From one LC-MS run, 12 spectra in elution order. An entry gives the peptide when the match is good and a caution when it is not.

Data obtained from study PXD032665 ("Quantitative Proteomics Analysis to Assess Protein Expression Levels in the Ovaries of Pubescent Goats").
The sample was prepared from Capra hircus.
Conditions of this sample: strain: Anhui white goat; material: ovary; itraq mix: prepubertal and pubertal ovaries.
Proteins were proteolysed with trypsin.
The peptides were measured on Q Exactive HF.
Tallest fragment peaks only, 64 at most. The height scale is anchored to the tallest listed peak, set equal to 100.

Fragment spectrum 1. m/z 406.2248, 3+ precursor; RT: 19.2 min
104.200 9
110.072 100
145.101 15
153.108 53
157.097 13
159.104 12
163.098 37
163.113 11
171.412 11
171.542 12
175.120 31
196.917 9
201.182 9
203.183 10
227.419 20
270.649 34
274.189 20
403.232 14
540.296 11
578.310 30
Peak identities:
ion	m/z
y1 +R	175.120
y2 +V	274.189
y3 +E	403.232
y4 +H	540.296
y4++	270.649
b3 +[+304.2054]-ASD	578.310
immonium H	110.072
Best hit: [+304.2054]-ASDVHEVR
Estimated confidence: 0.85
Not ruled out: another sequence or form, probability 0.15
Mods: an iTRAQ 8-plex tag on the N-terminus; Calculated mass: 1215.6515 Da; Share of listed intensity explained: 52%; Bond coverage: 5 of 7; Taxon: Capra hircus; Observed mass: 1215.653 Da; Residues the ladder does not order: A1-D3

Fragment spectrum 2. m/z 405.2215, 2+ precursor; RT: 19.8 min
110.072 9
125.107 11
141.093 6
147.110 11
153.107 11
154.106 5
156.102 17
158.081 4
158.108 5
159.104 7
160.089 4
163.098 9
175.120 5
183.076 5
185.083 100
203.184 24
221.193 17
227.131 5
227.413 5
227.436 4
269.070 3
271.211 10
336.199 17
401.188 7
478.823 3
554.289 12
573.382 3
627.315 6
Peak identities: none
Best hit: unidentified
Observed mass: 808.428 Da

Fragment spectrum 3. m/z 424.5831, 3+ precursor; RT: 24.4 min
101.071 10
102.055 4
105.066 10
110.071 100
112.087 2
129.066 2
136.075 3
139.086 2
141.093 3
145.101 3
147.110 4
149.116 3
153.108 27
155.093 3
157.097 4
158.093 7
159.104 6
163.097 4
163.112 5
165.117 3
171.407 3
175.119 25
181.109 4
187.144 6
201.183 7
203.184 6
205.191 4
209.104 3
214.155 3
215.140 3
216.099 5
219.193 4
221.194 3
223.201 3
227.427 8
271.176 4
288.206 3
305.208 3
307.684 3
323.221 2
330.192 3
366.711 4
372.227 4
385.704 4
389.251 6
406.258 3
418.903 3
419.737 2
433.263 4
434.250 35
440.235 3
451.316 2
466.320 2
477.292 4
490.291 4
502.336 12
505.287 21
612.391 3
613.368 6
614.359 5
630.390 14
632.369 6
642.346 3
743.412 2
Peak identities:
ion	m/z
y1 +R	175.119
y2 +I	288.206
y3 +T	389.251
y4 +I	502.336
y5 +Q	630.390
b1 +[+304.2054]-E	434.250
b2 +A	505.287
b3 +H	642.346
b4++ +Q	385.704
y1-NH3	158.093
y2-NH3	271.176
y3-NH3	372.227
y5-H2O	612.391
y5-NH3	613.368
a1	406.258
a2	477.292
a3	614.359
precursor-NH3+++	418.903
AH-CO internal	181.109
IT-CO internal	187.144
AH internal	209.104
IT internal	215.140
immonium Q	101.071
immonium E	102.055
immonium H	110.071
immonium R-NH3	112.087
Best hit: [+304.2054]-EAHQITIR
Estimated confidence: 0.95
Mods: an iTRAQ 8-plex tag on the N-terminus; Calculated mass: 1270.7300 Da; Share of listed intensity explained: 63%; Bond coverage: 7 of 7; Observed mass: 1270.727 Da; Residues the ladder does not order: none

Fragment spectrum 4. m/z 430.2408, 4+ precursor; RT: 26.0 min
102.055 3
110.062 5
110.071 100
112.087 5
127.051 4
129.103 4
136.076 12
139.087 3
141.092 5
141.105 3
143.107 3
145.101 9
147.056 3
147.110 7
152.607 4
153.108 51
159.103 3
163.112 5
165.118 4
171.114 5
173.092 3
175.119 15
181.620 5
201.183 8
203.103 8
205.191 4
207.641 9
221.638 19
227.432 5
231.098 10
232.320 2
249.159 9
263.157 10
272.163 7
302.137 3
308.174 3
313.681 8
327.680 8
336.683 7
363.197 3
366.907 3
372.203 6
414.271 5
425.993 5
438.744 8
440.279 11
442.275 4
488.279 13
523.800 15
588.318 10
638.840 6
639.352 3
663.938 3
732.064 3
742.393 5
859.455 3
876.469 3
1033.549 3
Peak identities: none
Best hit: not identified
Observed mass: 1716.934 Da

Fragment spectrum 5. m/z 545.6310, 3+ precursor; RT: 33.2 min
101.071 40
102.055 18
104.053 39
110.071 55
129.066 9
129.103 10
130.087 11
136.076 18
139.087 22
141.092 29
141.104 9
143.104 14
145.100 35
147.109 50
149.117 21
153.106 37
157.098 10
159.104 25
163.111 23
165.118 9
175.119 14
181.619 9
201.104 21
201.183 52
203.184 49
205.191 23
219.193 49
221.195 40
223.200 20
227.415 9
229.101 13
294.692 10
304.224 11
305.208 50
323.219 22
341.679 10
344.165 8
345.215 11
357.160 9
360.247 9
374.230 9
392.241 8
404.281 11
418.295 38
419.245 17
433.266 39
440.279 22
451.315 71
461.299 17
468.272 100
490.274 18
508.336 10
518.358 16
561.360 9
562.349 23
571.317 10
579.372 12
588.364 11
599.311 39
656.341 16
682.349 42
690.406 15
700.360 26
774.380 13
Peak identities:
ion	m/z
y1 +K[+304.2054]	451.315
y2 +Q	579.372
b1 +[+304.2054]-Y	468.272
b2 +M	599.311
b3 +T	700.360
y2-H2O	561.360
y2-NH3	562.349
y3-NH3	690.406
b3-H2O	682.349
a1	440.279
a2	571.317
immonium Q	101.071
immonium M	104.053
immonium Y	136.076
intact tag	305.208
Best hit: [+304.2054]-YMTPMQQK[+304.2054]
Estimated confidence: 0.70
Not ruled out: another sequence or form, probability 0.30
Observed mass: 1633.871 Da

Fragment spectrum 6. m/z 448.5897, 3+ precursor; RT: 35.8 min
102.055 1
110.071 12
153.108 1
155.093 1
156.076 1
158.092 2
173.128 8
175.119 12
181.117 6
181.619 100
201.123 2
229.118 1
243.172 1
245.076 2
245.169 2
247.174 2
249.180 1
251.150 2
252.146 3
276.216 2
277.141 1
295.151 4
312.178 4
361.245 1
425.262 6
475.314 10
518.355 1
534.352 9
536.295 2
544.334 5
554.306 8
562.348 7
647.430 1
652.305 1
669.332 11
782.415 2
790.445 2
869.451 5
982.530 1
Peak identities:
ion	m/z
y1 +R	175.119
y2 +H	312.178
y3 +L	425.262
y7	982.530
y1-NH3	158.092
y2-NH3	295.151
immonium H	110.071
Best hit: [+304.2054]-GNWRTLHR
Estimated confidence: 0.80
Not ruled out: another sequence or form, probability 0.20
Observed mass: 1342.747 Da

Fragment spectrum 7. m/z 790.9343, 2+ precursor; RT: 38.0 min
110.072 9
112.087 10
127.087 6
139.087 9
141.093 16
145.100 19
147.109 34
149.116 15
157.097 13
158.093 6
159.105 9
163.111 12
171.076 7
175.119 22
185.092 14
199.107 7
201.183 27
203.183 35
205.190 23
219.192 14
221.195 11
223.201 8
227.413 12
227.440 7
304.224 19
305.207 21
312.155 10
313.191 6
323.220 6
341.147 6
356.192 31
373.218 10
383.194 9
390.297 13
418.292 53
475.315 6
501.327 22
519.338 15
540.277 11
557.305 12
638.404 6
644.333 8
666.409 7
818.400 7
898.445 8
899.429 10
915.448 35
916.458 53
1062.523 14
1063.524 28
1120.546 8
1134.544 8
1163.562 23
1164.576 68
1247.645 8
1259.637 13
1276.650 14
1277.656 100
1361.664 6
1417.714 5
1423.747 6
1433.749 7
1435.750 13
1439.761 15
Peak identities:
ion	m/z
y1 +R	175.119
y3 +PT	373.218
y5 +PS	557.305
y6 +S	644.333
y8 +SS	818.400
y9 +P	915.448
y10 +F	1062.523
y11 +T	1163.562
b1 +[+304.2054]-L	418.292
b2 +T	519.338
b3 +F	666.409
y1-NH3	158.093
y3-NH3	356.192
y5-NH3	540.277
b2-H2O	501.327
a1	390.297
PSPT internal	383.194
immonium R-NH3	112.087
Best hit: [+304.2054]-LTFPSSSPSPTR
Estimated confidence: 0.95
Mods: an iTRAQ 8-plex tag on the N-terminus; Calculated mass: 1579.8513 Da; Share of listed intensity explained: 29%; Bond coverage: 8 of 11; Observed mass: 1579.854 Da; Residues the ladder does not order: P8-S9, P10-T11

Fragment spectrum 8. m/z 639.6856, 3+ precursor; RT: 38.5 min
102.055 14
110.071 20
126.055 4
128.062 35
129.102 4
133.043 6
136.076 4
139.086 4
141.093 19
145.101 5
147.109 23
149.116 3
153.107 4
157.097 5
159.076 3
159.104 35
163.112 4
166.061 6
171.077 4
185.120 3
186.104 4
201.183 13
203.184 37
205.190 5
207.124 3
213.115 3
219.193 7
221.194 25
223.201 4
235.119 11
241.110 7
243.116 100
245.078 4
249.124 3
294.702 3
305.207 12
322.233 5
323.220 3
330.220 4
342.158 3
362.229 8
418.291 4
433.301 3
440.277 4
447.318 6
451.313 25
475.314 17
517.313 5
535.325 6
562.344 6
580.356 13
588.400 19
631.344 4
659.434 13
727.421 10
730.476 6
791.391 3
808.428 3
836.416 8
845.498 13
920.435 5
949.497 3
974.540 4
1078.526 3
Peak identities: none
Best hit: none found
Observed mass: 1916.035 Da

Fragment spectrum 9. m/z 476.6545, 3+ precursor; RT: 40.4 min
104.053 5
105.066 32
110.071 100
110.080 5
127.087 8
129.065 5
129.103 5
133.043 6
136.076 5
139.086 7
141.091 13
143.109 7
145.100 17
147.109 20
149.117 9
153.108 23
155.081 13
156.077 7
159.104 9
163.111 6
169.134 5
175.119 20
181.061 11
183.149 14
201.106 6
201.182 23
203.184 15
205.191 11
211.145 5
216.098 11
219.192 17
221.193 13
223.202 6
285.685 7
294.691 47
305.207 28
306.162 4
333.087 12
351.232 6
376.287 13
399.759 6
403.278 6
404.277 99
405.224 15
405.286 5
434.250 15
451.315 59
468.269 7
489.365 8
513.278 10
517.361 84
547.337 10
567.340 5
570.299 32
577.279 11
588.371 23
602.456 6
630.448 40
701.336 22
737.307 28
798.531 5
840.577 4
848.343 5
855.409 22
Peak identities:
ion	m/z
y1 +K[+304.2054]	451.315
y2 +H	588.371
y2++	294.691
y3++ +L	351.232
y4++ +P	399.759
b1 +[+304.2054]-V	404.277
b2 +L	517.361
b3 +L	630.448
b5 +PL	840.577
a1	376.287
a2	489.365
a3	602.456
LP-CO internal	183.149
LP internal	211.145
immonium H	110.071
Best hit: [+304.2054]-VLLPLHK[+304.2054]
Estimated confidence: 0.85
Not ruled out: another sequence or form, probability 0.15
Mods: an iTRAQ 8-plex tag on the N-terminus and an iTRAQ 8-plex tag on K7; Calculated mass: 1426.9485 Da; Share of listed intensity explained: 47%; Bond coverage: 6 of 6; Observed mass: 1426.942 Da; Residues the ladder does not order: none

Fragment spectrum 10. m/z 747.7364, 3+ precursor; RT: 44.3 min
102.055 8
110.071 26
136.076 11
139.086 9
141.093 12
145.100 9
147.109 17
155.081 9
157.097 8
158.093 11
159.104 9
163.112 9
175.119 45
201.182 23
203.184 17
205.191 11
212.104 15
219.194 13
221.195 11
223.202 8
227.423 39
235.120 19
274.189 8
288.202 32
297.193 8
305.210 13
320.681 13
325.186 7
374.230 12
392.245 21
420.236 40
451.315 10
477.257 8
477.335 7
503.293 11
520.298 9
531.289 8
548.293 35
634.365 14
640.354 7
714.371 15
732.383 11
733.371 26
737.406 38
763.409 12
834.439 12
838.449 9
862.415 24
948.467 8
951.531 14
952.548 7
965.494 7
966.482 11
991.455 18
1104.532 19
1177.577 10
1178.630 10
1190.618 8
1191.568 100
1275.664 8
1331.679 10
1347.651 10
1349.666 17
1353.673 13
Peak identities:
ion	m/z
y1 +R	175.119
y5	503.293
y6 +H	640.354
y6++	320.681
y7 +P	737.406
y8 +T	838.449
y9 +L	951.531
b1 +[+304.2054]-D	420.236
b2 +Q	548.293
b4 +PS	732.383
b6 +FS	966.482
b9 +PGG	1177.577
y1-NH3	158.093
b4-H2O	714.371
b5-NH3	862.415
b6-H2O	948.467
a1	392.245
a2	520.298
PGG internal	212.104
PGGI internal	325.186
immonium H	110.071
intact tag	305.210
Best hit: [+304.2054]-DQPSFSPGGILTPHALGSR
Estimated confidence: 0.99
Mods: an iTRAQ 8-plex tag on the N-terminus; Calculated mass: 2240.1856 Da; Share of listed intensity explained: 39%; Bond coverage: 11 of 18; Observed mass: 2240.187 Da; Residues the ladder does not order: P3-S4, F5-S6, P7-G9, A15-S18
Probably co-isolated: [+304.2054]-SIEEAMNEIR (2+, m/z 748.39): y2 288.202, y4 531.289, b4 763.409, b6 965.494, y8 991.455, y9 1104.532

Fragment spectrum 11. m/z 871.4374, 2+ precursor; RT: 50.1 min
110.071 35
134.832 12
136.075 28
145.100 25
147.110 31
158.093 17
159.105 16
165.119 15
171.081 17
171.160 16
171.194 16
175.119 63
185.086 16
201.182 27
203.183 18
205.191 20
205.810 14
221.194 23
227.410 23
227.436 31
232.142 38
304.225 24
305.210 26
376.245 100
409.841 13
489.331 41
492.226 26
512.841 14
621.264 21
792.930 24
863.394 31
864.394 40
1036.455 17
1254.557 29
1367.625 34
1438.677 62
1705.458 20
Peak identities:
ion	m/z
y1 +R	175.119
y2 +G	232.142
y4 +ME	492.226
y5 +E	621.264
y7 +LE	863.394
b1 +[+304.2054]-A	376.245
b2 +L	489.331
y1-NH3	158.093
Best hit: [+304.2054]-ALFAGDLEEMEGR
Estimated confidence: 0.90
Mods: an iTRAQ 8-plex tag on the N-terminus; Calculated mass: 1740.8659 Da; Share of listed intensity explained: 33%; Bond coverage: 7 of 12; Taxon: Capra hircus; Observed mass: 1740.860 Da; Residues the ladder does not order: F3-D6, L7-E8, M10-E11

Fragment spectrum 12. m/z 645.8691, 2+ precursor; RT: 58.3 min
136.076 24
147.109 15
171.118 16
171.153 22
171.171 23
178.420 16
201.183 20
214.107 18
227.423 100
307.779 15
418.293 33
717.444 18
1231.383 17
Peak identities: none
Best hit: no reliable match
Observed mass: 1289.724 Da